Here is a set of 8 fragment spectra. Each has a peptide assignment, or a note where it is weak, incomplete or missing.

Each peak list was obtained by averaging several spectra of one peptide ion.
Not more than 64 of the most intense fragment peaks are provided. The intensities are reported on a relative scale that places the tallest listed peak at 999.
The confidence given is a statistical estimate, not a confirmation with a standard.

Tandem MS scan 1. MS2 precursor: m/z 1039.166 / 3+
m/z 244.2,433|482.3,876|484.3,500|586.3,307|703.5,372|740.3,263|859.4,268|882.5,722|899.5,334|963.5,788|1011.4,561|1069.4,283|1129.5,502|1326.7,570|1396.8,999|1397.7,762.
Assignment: TQFM(ox)GPEGVGNASLSNIAGDAAEGML(+6)VTMPK (60%); other (40%)
Peak assignments:
m/z 244.2,433 = y2|482.3,876 = b9^2|484.3,500 = ?|586.3,307 = ?|703.5,372 = b14^2|740.3,263 = ?|859.4,268 = ?|882.5,722 = y8|899.5,334 = ?|963.5,788 = b9|1011.4,561 = y9|1069.4,283 = ?|1129.5,502 = ?|1326.7,570 = ?|1396.8,999 = y14|1397.7,762 = y14+i.

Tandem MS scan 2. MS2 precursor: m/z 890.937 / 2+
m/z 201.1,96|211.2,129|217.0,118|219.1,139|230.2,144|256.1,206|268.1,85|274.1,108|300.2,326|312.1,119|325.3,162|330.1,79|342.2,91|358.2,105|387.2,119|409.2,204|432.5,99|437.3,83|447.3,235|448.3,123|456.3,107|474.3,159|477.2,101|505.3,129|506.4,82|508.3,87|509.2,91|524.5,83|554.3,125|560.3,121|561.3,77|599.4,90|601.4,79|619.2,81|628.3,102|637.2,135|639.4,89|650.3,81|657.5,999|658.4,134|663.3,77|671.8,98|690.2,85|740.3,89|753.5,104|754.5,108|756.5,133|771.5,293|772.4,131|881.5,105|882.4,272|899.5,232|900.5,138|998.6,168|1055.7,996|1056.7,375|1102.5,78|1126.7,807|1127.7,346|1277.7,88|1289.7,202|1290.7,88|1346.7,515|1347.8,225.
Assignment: SMN(deam)TGYAGVQNPL(+6)FFK (99%)
Molecular formula: C75[13C]6H119N19O24S
Bond coverage: 10 of 15
Peak assignments:
m/z 201.1,96 = b2-18|211.2,129 = ?|217.0,118 = ?|219.1,139 = b2|230.2,144 = ?|256.1,206 = ?|268.1,85 = ?|274.1,108 = ?|300.2,326 = ?|312.1,119 = ?|325.3,162 = ?|330.1,79 = ?|342.2,91 = ?|358.2,105 = ?|387.2,119 = ?|409.2,204 = ?|432.5,99 = ?|437.3,83 = ?|447.3,235 = ?|448.3,123 = ?|456.3,107 = ?|474.3,159 = b5-18|477.2,101 = ?|505.3,129 = ?|506.4,82 = ?|508.3,87 = ?|509.2,91 = ?|524.5,83 = ?|554.3,125 = ?|560.3,121 = y4|561.3,77 = ?|599.4,90 = ?|601.4,79 = ?|619.2,81 = ?|628.3,102 = ?|637.2,135 = b6-18|639.4,89 = y5-18|650.3,81 = ?|657.5,999 = y5|658.4,134 = y5+i|663.3,77 = ?|671.8,98 = ?|690.2,85 = ?|740.3,89 = ?|753.5,104 = y6-18|754.5,108 = y6-17|756.5,133 = ?|771.5,293 = y6|772.4,131 = y6+i|881.5,105 = ?|882.4,272 = ?|899.5,232 = y7|900.5,138 = y7+i|998.6,168 = y8|1055.7,996 = y9|1056.7,375 = y9+i|1102.5,78 = ?|1126.7,807 = y10|1127.7,346 = y10+i|1277.7,88 = ?|1289.7,202 = y11|1290.7,88 = y11+i|1346.7,515 = y12|1347.8,225 = y12+i.

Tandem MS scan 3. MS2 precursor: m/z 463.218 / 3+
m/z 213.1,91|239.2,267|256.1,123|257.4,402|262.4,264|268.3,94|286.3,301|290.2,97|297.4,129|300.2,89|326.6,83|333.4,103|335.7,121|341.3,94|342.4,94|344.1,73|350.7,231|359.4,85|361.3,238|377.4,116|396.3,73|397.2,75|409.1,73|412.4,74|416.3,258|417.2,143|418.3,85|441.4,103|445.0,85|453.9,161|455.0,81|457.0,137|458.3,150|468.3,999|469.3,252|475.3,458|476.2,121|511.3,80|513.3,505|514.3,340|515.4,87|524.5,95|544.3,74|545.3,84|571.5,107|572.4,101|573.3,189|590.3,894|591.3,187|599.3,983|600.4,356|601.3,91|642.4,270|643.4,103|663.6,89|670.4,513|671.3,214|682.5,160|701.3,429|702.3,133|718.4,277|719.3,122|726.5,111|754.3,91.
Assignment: VRPDMAQN(deam)NADR (55%); VRPDMAQNN(deam)ADR (45%)
The peaks do not settle the modification site.
Peak assignments for the first candidate:
m/z 213.1,91 = ?|239.2,267 = b2-17|256.1,123 = ?|257.4,402 = ?|262.4,264 = ?|268.3,94 = ?|286.3,301 = ?|290.2,97 = y2|297.4,129 = ?|300.2,89 = b5^2|326.6,83 = ?|333.4,103 = ?|335.7,121 = b6^2|341.3,94 = ?|342.4,94 = ?|344.1,73 = y3-17|350.7,231 = ?|359.4,85 = ?|361.3,238 = y3|377.4,116 = ?|396.3,73 = ?|397.2,75 = ?|409.1,73 = ?|412.4,74 = ?|416.3,258 = ?|417.2,143 = ?|418.3,85 = ?|441.4,103 = ?|445.0,85 = ?|453.9,161 = ?|455.0,81 = ?|457.0,137 = ?|458.3,150 = y4-17|468.3,999 = b4|469.3,252 = b4+i|475.3,458 = y4|476.2,121 = y4+i|511.3,80 = ?|513.3,505 = ?|514.3,340 = ?|515.4,87 = ?|524.5,95 = ?|544.3,74 = ?|545.3,84 = ?|571.5,107 = ?|572.4,101 = ?|573.3,189 = ?|590.3,894 = y5|591.3,187 = y5+i|599.3,983 = b5|600.4,356 = b5+i|601.3,91 = ?|642.4,270 = ?|643.4,103 = ?|663.6,89 = ?|670.4,513 = b6|671.3,214 = b6+i|682.5,160 = ?|701.3,429 = ?|702.3,133 = ?|718.4,277 = y6|719.3,122 = y6+i|726.5,111 = ?|754.3,91 = ?.

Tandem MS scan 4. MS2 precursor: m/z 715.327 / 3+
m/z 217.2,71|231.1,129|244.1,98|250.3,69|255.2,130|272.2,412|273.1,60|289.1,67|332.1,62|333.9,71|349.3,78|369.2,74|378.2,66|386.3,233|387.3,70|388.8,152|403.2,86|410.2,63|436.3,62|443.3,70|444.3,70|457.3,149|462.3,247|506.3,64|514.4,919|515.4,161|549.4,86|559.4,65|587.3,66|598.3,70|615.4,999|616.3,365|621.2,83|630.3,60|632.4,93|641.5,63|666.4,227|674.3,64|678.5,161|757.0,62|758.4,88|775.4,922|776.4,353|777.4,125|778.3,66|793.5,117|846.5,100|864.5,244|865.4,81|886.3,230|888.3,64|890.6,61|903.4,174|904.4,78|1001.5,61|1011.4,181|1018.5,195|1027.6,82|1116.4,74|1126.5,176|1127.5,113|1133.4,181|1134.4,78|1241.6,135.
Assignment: VDKL(+6)SEDAFDDQC(cam)TGANPR (99%)
Molecular formula: C81[13C]6H136N26O35S
Bond coverage: 14 of 18
Peak assignments:
m/z 217.2,71 = ?|231.1,129 = ?|244.1,98 = ?|250.3,69 = ?|255.2,130 = y2-17|272.2,412 = y2|273.1,60 = ?|289.1,67 = ?|332.1,62 = ?|333.9,71 = ?|349.3,78 = ?|369.2,74 = y3-17|378.2,66 = ?|386.3,233 = y3|387.3,70 = y3+i|388.8,152 = ?|403.2,86 = ?|410.2,63 = ?|436.3,62 = ?|443.3,70 = ?|444.3,70 = b4-18|457.3,149 = y4|462.3,247 = b4|506.3,64 = b9^2|514.4,919 = y5|515.4,161 = y5+i|549.4,86 = b5|559.4,65 = ?|587.3,66 = ?|598.3,70 = y6-17|615.4,999 = y6|616.3,365 = y6+i|621.2,83 = b11^2|630.3,60 = ?|632.4,93 = ?|641.5,63 = ?|666.4,227 = ?|674.3,64 = ?|678.5,161 = b6|757.0,62 = ?|758.4,88 = y7-17|775.4,922 = y7|776.4,353 = y7+i|777.4,125 = ?|778.3,66 = ?|793.5,117 = b7|846.5,100 = b8-18|864.5,244 = b8|865.4,81 = b8+i|886.3,230 = y8-17|888.3,64 = ?|890.6,61 = ?|903.4,174 = y8|904.4,78 = y8+i|1001.5,61 = y9-17|1011.4,181 = ?|1018.5,195 = y9|1027.6,82 = ?|1116.4,74 = y10-17|1126.5,176 = b10|1127.5,113 = b10+i|1133.4,181 = y10|1134.4,78 = y10+i|1241.6,135 = b11.

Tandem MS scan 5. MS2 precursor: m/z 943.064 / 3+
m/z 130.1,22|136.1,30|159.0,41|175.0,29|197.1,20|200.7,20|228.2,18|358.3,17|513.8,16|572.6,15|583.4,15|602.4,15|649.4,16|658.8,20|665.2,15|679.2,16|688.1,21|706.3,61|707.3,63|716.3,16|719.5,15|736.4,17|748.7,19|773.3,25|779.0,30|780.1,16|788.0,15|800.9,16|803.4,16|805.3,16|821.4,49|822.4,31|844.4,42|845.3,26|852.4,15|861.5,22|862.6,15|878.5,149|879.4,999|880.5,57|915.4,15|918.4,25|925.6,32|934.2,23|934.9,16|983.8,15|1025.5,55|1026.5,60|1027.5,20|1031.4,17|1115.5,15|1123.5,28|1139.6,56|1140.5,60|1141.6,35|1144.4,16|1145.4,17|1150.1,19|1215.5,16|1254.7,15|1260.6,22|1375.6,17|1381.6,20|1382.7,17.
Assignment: YWHN(deam)GGQWN(deam)DDAELNFGN(deam)GNFNVR (65%); YWHN(deam)GGQWNDDAELN(deam)FGN(deam)GNFNVR (20%); YWHN(deam)GGQWNDDAELNFGN(deam)GNFN(deam)VR (5%); YWHN(deam)GGQWNDDAELNFGN(deam)GN(deam)FNVR (5%)
The peaks do not settle the modification site.
Peak assignments for the first candidate:
m/z 130.1,22 = ?|136.1,30 = ?|159.0,41 = imm. W|175.0,29 = y1|197.1,20 = ?|200.7,20 = ?|228.2,18 = ?|358.3,17 = ?|513.8,16 = ?|572.6,15 = ?|583.4,15 = ?|602.4,15 = ?|649.4,16 = ?|658.8,20 = ?|665.2,15 = ?|679.2,16 = ?|688.1,21 = ?|706.3,61 = y6|707.3,63 = ?|716.3,16 = ?|719.5,15 = ?|736.4,17 = ?|748.7,19 = ?|773.3,25 = ?|779.0,30 = ?|780.1,16 = ?|788.0,15 = ?|800.9,16 = ?|803.4,16 = ?|805.3,16 = ?|821.4,49 = y7|822.4,31 = y7+i|844.4,42 = b7|845.3,26 = b7+i|852.4,15 = ?|861.5,22 = y8-17|862.6,15 = y8-17+i|878.5,149 = y8|879.4,999 = ?|880.5,57 = ?|915.4,15 = ?|918.4,25 = ?|925.6,32 = ?|934.2,23 = ?|934.9,16 = ?|983.8,15 = ?|1025.5,55 = y9|1026.5,60 = ?|1027.5,20 = ?|1031.4,17 = ?|1115.5,15 = ?|1123.5,28 = ?|1139.6,56 = y10|1140.5,60 = ?|1141.6,35 = ?|1144.4,16 = ?|1145.4,17 = ?|1150.1,19 = ?|1215.5,16 = ?|1254.7,15 = ?|1260.6,22 = b10|1375.6,17 = ?|1381.6,20 = ?|1382.7,17 = ?.

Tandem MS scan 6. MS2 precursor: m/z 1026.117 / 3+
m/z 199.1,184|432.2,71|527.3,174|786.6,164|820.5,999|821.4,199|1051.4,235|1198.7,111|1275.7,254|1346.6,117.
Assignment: VVYMEN(deam)GHIVEQGDASC(mmts)FTEPQTEAFK (60%); other (40%)
Peak assignments:
m/z 199.1,184 = b2|432.2,71 = ?|527.3,174 = ?|786.6,164 = b14^2|820.5,999 = y7|821.4,199 = y7+i|1051.4,235 = ?|1198.7,111 = ?|1275.7,254 = ?|1346.6,117 = y11.

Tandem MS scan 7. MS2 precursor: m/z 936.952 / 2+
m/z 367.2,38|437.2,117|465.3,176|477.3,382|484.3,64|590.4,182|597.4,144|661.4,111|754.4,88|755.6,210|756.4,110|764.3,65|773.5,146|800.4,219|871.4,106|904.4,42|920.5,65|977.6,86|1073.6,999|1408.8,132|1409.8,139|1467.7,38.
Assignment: TFDTPTHPN(deam)SLALSADGK (90%)
Molecular formula: C81H125N21O30
Bond coverage: 6 of 17
Peak assignments:
m/z 367.2,38 = ?|437.2,117 = a4|465.3,176 = b4|477.3,382 = y5|484.3,64 = ?|590.4,182 = y6|597.4,144 = ?|661.4,111 = y7|754.4,88 = ?|755.6,210 = y15^2|756.4,110 = ?|764.3,65 = ?|773.5,146 = ?|800.4,219 = b7|871.4,106 = ?|904.4,42 = ?|920.5,65 = ?|977.6,86 = ?|1073.6,999 = y11|1408.8,132 = y14|1409.8,139 = y14+i|1467.7,38 = ?.

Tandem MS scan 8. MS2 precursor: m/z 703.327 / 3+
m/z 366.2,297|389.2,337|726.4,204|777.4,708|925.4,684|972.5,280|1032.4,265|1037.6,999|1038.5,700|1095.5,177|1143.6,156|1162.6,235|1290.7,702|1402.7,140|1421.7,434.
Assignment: VDMDQVMN(deam)HLFATTDLEK (60%); other (40%)
Peak assignments:
m/z 366.2,297 = ?|389.2,337 = y3|726.4,204 = ?|777.4,708 = y7|925.4,684 = ?|972.5,280 = b17-18^2|1032.4,265 = ?|1037.6,999 = y9|1038.5,700 = y9+i|1095.5,177 = ?|1143.6,156 = ?|1162.6,235 = ?|1290.7,702 = ?|1402.7,140 = b12|1421.7,434 = ?.

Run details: Organism of origin: Escherichia coli. The peptide ions were fragmented by HCD. Fragments were measured at unit resolution, so match them within 0.5 m/z.